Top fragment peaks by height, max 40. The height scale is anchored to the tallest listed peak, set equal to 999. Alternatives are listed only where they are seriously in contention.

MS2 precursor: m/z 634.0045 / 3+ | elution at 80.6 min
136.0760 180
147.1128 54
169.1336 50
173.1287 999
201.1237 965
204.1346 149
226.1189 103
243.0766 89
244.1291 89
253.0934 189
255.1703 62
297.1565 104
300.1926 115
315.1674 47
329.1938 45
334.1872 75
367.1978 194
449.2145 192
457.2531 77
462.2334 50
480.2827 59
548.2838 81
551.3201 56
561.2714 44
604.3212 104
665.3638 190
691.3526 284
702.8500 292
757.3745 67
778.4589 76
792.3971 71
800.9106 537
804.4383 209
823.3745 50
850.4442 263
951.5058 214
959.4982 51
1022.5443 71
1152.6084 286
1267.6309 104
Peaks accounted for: imm Y 136.0760, y1 147.1128, a2 173.1287, b2 201.1237, y2 204.1346, internal HD 253.0934, b3 300.1926, internal PVH 334.1872, y3 367.1978, internal PVHD 449.2145, y4 480.2827, y5 551.3201, y6 665.3638, y12++ 702.8500, y14-NH3++ 792.3971, y14++ 800.9106, y15++ 850.4442, b9 959.4982, y10 1152.6084, y11 1267.6309
Putative peptide: SLVPVHDPNYLNALYGK, 0.99
Chemical formula: C88H134N22O25
Calculated monoisotopic mass: 1898.9890 Da
Share of listed intensity explained: 72%
Bonds covered: 12 of 16
Protein: Eukaryotic translation initiation factor 3 subunit E (WBGene00278056, A0A2A6BDC6)
Residues: 156-172
Protein's organism: Pristionchus pacificus
Observed mass: 1898.992 Da
Stretches of unproven order: S1-L2, P4-V5, P8-N9, Y10-L11
Further peaks fit a co-eluting peptide: AATAFLSFGAGPR (2+), giving b3 244.1291, b4 315.1674, y3 329.1938, y5 457.2531, b5 462.2334, y6 604.3212, y7 691.3526, y8 804.4383, y9 951.5058, y10 1022.5443

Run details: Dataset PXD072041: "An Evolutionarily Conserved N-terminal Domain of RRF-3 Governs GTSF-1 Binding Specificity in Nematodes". The study's record names Caenorhabditis briggsae and Pristionchus pacificus. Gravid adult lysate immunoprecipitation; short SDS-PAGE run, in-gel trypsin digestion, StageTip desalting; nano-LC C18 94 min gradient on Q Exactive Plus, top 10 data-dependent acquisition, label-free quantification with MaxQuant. Conditions of this sample: material: whole animals (gravid adults); genotype: wild type; treatment: IgG control (rabbit IgG); time: adult; extract: immunoprecipitation. Enzyme: trypsin. Data were collected with HCD fragmentation on Q Exactive Plus.